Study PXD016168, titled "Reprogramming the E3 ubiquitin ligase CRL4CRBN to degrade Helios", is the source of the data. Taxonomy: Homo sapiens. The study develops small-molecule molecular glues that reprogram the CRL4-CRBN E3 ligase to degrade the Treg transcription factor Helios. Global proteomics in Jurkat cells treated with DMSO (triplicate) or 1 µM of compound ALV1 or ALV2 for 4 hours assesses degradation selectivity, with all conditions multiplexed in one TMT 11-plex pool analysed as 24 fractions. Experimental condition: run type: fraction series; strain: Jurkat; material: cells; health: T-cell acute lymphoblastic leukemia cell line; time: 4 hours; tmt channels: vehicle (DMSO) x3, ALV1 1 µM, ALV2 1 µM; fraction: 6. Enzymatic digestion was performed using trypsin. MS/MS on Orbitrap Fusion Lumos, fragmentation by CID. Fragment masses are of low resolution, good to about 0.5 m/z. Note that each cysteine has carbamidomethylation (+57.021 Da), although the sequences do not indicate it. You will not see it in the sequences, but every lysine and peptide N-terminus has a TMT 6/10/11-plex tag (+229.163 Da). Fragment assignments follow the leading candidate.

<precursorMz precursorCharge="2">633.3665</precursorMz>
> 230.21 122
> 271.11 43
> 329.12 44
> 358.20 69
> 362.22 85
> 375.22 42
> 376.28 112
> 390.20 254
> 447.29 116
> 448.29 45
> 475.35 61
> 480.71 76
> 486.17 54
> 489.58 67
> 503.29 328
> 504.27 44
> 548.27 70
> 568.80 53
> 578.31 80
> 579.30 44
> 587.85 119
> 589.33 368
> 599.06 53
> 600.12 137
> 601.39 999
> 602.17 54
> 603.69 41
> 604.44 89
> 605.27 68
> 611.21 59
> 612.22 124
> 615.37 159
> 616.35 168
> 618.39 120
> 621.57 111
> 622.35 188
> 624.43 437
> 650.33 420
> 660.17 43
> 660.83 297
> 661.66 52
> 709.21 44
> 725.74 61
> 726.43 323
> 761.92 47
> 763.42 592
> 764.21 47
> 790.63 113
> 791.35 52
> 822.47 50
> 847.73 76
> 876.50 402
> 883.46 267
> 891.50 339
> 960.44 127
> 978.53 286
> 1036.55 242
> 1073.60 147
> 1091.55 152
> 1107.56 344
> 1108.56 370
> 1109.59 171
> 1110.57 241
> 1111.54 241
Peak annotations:
mz,ion
375.22,y3 +SLR
616.35,y5 +LQ
763.42,y6 +F
876.50,y7 +L
390.20,b1 +C
650.33,b3 +LF
891.50,b5 +LQ
978.53,b6 +S
1091.55,b7 +L
271.11,y2-17
358.20,y3-17
960.44,b6-18
1073.60,b7-18
362.22,a1
475.35,a2
622.35,a3
503.29,y4 or b2
624.43,prec-18^2+
Proposed peptide: CLFLQSLR
Match confidence: near certain
Other candidates: n/a
Modifications: only the fixed ones; Elemental formula: C54[13C]4H97N14[15N]O14S; Mass error: +1.6 ppm; Intensity explained: 39%; Bonds covered: 6 of 7; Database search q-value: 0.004; Organism: Homo sapiens